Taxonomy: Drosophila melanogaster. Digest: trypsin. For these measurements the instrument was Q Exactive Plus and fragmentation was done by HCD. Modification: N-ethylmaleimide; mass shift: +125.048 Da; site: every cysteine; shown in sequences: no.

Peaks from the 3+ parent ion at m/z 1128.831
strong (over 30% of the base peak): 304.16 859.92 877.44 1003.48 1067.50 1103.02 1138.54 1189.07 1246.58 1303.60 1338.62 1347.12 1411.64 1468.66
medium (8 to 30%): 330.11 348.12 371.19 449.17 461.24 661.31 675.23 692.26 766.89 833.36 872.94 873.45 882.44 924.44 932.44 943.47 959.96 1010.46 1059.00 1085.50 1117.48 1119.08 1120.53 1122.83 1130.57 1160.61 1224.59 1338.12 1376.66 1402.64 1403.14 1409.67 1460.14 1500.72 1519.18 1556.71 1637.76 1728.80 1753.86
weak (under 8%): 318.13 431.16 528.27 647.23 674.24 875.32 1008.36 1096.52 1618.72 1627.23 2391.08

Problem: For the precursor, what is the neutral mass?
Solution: Neutral mass: 3383.471 Da; formula: (m/z − 1.00728) × 3.

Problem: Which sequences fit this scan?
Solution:
  MSETNESNDTAAQSAEGERPSFLVGDEIDER, 99%

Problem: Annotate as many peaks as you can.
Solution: y25++ = 1347.12, y2+ = 304.16, y18++ = 1003.48, y20++ = 1103.02, y24++ = 1303.60, y22++ = 1189.07, y15++ = 859.92, y27++ = 1468.66, y21++ = 1138.54, y26++ = 1411.64, y23++ = 1246.58, y19++ = 1067.50, y28++ = 1519.18, y16++ = 924.44, y26-NH3++ = 1403.14, y13++ = 766.89, y5+ = 661.31, b6+ = 692.26, p-H2O+++ = 1122.83, y17++ = 959.96, y7+ = 833.36, b3-H2O+ = 330.11, y12+ = 1376.66, b6-NH3+ = 675.23, b3+ = 348.12, b4+ = 449.17, y8+ = 932.44, y19-NH3++ = 1059.00, y27-NH3++ = 1460.14, y25-H2O++ = 1338.12, y26-H2O++ = 1402.64, b6-H2O+ = 674.24, int(SET) = 318.13, y30-NH3++ = 1618.72, y30++ = 1627.23, b4-H2O+ = 431.16, b8-H2O+ = 875.32, b9+ = 1008.36

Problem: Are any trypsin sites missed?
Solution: No.